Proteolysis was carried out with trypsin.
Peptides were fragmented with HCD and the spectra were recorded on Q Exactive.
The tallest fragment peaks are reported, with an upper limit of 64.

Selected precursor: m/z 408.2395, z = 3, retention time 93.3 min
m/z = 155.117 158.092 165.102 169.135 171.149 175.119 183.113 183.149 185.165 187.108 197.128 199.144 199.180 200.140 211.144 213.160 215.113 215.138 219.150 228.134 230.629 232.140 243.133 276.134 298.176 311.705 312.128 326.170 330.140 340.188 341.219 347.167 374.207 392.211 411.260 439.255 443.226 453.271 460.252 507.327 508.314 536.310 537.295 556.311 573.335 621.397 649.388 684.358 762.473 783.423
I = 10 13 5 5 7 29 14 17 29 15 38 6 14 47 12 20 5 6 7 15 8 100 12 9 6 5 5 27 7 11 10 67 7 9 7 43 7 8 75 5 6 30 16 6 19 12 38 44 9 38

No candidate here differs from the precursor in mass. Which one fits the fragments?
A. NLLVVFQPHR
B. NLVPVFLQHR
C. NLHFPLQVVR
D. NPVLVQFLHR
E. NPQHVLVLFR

A: NLLVVFQPHR.

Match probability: 99%
Explained peaks:
a(2) 200.14
y(5) 684.36
y(6) 783.42
y(1) 175.12
y(4) 537.30
b(2) 228.13
y(1)-17 158.09
b(3) 341.22